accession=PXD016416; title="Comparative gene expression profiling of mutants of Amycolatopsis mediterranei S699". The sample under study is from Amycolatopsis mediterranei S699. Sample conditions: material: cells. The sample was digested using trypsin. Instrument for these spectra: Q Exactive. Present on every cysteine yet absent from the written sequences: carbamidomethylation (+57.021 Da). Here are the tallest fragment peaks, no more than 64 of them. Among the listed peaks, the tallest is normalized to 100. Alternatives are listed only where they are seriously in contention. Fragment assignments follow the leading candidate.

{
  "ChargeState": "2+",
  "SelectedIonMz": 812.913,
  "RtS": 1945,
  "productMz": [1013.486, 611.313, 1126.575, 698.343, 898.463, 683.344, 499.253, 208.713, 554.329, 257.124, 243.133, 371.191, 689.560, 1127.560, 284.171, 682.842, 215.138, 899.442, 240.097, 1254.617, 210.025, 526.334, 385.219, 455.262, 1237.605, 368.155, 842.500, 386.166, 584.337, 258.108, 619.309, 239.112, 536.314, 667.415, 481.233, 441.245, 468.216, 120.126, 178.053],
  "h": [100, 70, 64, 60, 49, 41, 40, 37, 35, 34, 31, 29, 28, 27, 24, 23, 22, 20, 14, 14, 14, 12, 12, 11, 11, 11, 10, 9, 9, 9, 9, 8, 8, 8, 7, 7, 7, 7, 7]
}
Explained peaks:
a2: 215.14
internal TH: 239.11
internal EQ-H2O: 240.10
b2: 243.13
internal QQ: 257.12
internal EQ: 258.11
y2: 284.17
internal ETH: 368.16
b3: 371.19
y3: 385.22
internal EQQ: 386.17
b4-H2O: 481.23
b4: 499.25
y5: 611.31
y11-NH3++: 619.31
y12-H2O++: 682.84
y6: 698.34
y8: 898.46
y9: 1013.49
y10: 1126.58
y11-NH3: 1237.61
y11: 1254.62
Peptide candidates: {"LEQQIDSLSPETHK": "confident, 99%"}
Calculated monoisotopic mass: 1623.8104 Da
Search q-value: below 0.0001
From protein: Polyribonucleotide nucleotidyltransferase (pnp, A0A9R0UBP2)
Position in protein: 392-405
Organism: Amycolatopsis mediterranei
Precursor neutral mass: 1623.811 Da